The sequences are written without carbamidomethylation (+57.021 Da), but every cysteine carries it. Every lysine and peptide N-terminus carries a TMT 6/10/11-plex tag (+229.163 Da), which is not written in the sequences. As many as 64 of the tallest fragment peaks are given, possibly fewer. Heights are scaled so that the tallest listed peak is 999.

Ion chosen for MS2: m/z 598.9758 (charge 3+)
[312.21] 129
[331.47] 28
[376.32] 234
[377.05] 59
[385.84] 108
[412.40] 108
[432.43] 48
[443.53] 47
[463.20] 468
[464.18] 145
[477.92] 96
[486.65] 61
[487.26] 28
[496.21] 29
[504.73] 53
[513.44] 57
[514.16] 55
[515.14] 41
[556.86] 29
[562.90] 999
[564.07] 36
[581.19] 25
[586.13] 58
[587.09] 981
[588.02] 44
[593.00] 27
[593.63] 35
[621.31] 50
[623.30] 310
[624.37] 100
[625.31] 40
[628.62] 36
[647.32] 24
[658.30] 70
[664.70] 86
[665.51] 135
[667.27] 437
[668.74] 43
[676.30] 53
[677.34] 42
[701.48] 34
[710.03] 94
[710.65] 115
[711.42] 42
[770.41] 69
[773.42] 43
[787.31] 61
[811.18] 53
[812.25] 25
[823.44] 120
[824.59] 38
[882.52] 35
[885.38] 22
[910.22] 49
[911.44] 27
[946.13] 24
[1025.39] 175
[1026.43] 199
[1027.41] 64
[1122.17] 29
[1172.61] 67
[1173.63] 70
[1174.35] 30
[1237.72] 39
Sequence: FGELFSDFCSK (confident)
Modifications: only the fixed ones
Monoisotopic mass: 1793.9064 Da
Mass error: -0.5 ppm
Explained intensity: 56%
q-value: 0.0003
Source protein: Mediator of RNA polymerase II transcription subunit 12 (MED12, Q93074)
Location: 989-999
Taxon: Homo sapiens
Peaks accounted for:
mz,ion
587.09,b8^2
463.20,y2
667.27,b9^2
623.30,y3
376.32,y1
1025.39,b7
464.18,y2 isotope
312.21,y3^2
823.44,b5
710.65,b10^2
385.84,y4^2
412.40,b5^2
624.37,y3 isotope
477.92,y6-H2O^2
710.03,y10^2
770.41,y4
1172.61,b8
513.44,b7^2
676.30,b4
824.59,b5 isotope
885.38,y5

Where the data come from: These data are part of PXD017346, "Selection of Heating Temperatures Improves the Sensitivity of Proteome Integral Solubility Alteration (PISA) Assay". Taxonomy: Homo sapiens. Sample details: material: cell line lysate. Proteolysis was carried out with trypsin. Tandem mass spectra were obtained on Orbitrap Fusion by means of CID fragmentation. Fragment tolerance: 0.5 m/z.